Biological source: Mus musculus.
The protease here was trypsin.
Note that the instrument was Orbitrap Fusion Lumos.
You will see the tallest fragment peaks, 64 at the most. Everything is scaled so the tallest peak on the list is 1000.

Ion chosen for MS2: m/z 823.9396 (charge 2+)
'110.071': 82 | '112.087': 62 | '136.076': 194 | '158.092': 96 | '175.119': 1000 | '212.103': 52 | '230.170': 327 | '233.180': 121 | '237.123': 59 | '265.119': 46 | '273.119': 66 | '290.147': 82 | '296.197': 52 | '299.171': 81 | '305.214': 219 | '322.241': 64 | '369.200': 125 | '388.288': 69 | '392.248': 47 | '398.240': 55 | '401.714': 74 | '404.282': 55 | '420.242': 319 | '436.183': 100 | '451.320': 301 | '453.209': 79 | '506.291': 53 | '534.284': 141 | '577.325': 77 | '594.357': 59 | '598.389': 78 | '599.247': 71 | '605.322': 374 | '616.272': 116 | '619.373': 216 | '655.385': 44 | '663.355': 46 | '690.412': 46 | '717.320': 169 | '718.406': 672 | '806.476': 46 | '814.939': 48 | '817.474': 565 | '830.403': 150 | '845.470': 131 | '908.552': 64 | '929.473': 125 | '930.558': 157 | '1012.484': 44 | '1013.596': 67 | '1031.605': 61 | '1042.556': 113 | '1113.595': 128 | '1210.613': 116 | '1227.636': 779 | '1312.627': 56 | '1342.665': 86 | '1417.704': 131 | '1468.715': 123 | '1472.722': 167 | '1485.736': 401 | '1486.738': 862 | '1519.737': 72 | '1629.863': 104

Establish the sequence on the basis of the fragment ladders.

The precursor's neutral mass is 1645.865 Da, given m/z 823.9396 and charge 2+.

y series, read from the C-terminus, starting from water plus a proton (19.018):
y1 175.119: +156.101 = R
y2 290.147: +115.028 = D
y3 453.209: +163.062 = Y
y4 616.272: +163.063 = Y
y5 717.320: +101.048 = T
y6 830.403: +113.083 = L/I
y7 929.473: +99.070 = V
y8 1042.556: +113.083 = L/I
y9 1113.595: +71.039 = A
y10 1227.636: +114.041 = N
What is left from the last y ion to MH+: 419.24 = D with the terminal +304.21

b ladder, read from the N-terminal end, beginning with a proton (1.007):
b1 420.242: +419.235 = D with the terminal +304.21
b2 534.284: +114.042 = N
b3 605.322: +71.038 = A
b4 718.406: +113.084 = L/I
b5 817.474: +99.068 = V
b6 930.558: +113.084 = L/I
b7 1031.605: +101.047 = T

The sequence assigned to this spectrum is (tmtpro)-DNALVITYYDR, and its computed mass is 1645.864 Da. The ladders do not distinguish L from I.

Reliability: 99%
Peak identities:
112.09,immonium R-NH3
136.08,immonium Y
158.09,y1-NH3
175.12,y1
237.12,internal TY-CO
265.12,internal TY
273.12,y2-NH3
290.15,y2
299.17,internal NAL
305.21,tag ion
392.25,a1
398.24,internal NALV
420.24,b1
436.18,y3-NH3
453.21,y3
506.29,a2
534.28,b2
577.33,a3
599.25,y4-NH3
605.32,b3
616.27,y4
690.41,a4
717.32,y5
718.41,b4
814.94,prec-H2O(2+)
817.47,b5
830.40,y6
929.47,y7
930.56,b6
1013.60,b7-H2O
1031.61,b7
1042.56,y8
1113.60,y9
1210.61,y10-NH3
1227.64,y10